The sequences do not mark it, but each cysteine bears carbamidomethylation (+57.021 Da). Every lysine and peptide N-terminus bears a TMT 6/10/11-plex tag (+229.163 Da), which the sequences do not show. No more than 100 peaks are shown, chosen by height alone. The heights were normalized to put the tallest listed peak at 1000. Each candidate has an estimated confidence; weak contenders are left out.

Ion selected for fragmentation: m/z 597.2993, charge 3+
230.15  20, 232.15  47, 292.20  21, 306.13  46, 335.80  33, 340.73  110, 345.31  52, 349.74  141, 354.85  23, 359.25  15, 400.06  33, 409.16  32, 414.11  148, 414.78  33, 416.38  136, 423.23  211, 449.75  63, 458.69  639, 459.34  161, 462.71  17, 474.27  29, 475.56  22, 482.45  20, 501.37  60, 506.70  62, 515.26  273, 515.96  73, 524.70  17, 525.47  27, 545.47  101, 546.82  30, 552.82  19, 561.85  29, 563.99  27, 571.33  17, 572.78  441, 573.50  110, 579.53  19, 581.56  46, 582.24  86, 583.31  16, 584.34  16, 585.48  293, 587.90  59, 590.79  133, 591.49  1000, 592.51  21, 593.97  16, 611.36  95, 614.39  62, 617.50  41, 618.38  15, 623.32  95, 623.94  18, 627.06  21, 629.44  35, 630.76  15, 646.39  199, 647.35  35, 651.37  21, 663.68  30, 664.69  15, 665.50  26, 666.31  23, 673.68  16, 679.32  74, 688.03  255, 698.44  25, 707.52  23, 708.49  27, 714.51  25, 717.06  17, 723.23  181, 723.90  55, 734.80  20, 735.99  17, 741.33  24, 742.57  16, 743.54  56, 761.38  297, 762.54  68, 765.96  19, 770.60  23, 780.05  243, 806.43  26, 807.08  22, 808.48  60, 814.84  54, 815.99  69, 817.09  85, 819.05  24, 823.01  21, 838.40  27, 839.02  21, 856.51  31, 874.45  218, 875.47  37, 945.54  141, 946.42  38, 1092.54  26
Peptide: EDHSFALDTEALGR (confidence 99%)
Chemical formula: C74[13C]4H121N20[15N]O27 | Precursor error: -4.7 ppm | Bond coverage: 12 of 13 | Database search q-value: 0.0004 | Protein: Atlastin 3 (ATL3, A0A671UMT4) | Location: 24-37 | Protein's organism: Sparus aurata | Precursor neutral mass: 1788.876 Da
Annotation: y2+ (232.15), y3+ (345.31), b4++ (349.74), y4+ (416.38), b5++ (423.23), b6++ (458.69), b2+ (474.27), b7++ (515.26), y5+ (545.47), y10++ (546.82), b8++ (572.78), y11++ (590.79), precursor-H2O+++ (591.49), b3+ (611.36), b9++ (623.32), y6+ (646.39), y6+ isotope (647.35), b10++ (688.03), b4+ (698.44), b11++ (723.23), y7+ (761.38), y7+ isotope (762.54), b12++ (780.05), b13++ (808.48), y8+ (874.45), y8+ isotope (875.47), y9+ (945.54), y9+ isotope (946.42), y10+ (1092.54)

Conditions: The analysed material came from Sparus aurata. Digested with trypsin. Ion dissociation was performed by CID. Fragments were measured at unit resolution, so match them within 0.5 m/z.